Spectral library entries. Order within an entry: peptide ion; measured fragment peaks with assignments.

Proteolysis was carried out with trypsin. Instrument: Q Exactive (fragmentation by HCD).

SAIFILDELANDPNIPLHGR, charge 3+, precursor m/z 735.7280
(159.077 12) (b2)
(175.119 11) (y1)
(183.149 3)
(201.123 7) (LD-CO internal)
(212.103 13) (PN internal)
(227.140 6)
(229.118 6) (LD internal)
(232.140 15) (y2)
(233.164 21) (IF-CO internal)
(243.134 3) (EL internal)
(245.078 6) (DE internal)
(261.160 18) (IF internal)
(272.159 41) (b3)
(297.192 5)
(325.186 4) (PNI internal)
(340.150 4) (LDE-H2O internal)
(358.161 23) (LDE internal)
(363.202 12)
(369.200 6) (y3)
(374.247 4)
(391.234 4) (a4)
(398.168 4) (ANDP internal)
(401.216 6) (b4-H2O)
(419.228 21) (b4)
(421.225 4)
(429.199 5) (DELA internal)
(452.261 12) (y8++)
(471.245 5) (ILDE internal)
(489.274 4) (FILD internal)
(491.261 14)
(532.313 4) (b5)
(555.309 3)
(558.267 4)
(562.318 4)
(579.335 100) (y5)
(590.326 13)
(633.329 4)
(673.372 4)
(693.423 4)
(713.380 4)
(722.349 12)
(723.363 4)
(771.364 4)
(788.392 11)
(837.429 4) (y15++)
(842.408 4)
(852.390 13)
(859.427 22)
(903.515 96) (y8)
(923.426 16)
(924.442 5)
(932.990 4)
(972.505 6)
(1018.543 12) (y9)
(1023.497 14)
(1031.498 4)
(1132.579 21) (y10)
(1133.599 14)
(1170.557 7)
(1203.622 16) (y11)
(1316.720 6)
(1674.827 4)
(1680.501 4)
(1724.358 4)
How sure: 99%

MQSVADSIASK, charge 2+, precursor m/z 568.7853
(147.112 4) (y1)
(149.063 2)
(149.074 55)
(159.112 4) (SV-CO internal)
(171.149 9)
(175.118 4)
(187.107 8) (SV internal)
(199.143 8)
(201.122 3) (SI internal)
(216.098 3) (QS internal)
(226.052 3)
(232.111 3) (a2)
(234.144 19) (y2)
(243.079 25) (b2-NH3)
(256.092 3) (ADS-H2O internal)
(260.106 57) (b2)
(269.160 11)
(274.103 8) (ADS internal)
(298.140 4)
(305.181 34) (y3)
(329.127 18) (b3-H2O)
(335.149 3)
(341.182 2)
(347.138 15) (b3)
(369.176 4)
(387.187 3) (ADSI internal)
(418.264 4) (y4)
(428.201 3)
(437.210 4)
(438.201 3)
(442.193 9)
(460.202 8)
(482.232 4)
(483.219 3)
(494.260 12) (y10-H2O++)
(494.759 14) (y10-H2O++ isotope)
(497.245 3)
(503.244 8)
(505.297 23) (y5)
(512.250 8)
(530.742 17)
(536.752 7)
(537.265 4)
(539.748 3)
(542.751 4)
(545.751 13)
(550.299 3)
(551.749 17)
(554.756 11)
(555.277 8)
(560.755 21)
(577.277 7)
(620.326 18) (y6)
(626.316 4)
(666.310 3)
(691.361 56) (y7)
(693.361 3)
(789.357 21)
(790.454 19)
(791.432 10)
(859.448 9) (y9-H2O)
(877.459 100) (y9)
(988.499 16) (y10-NH3)
(1005.531 3)
How sure: 99%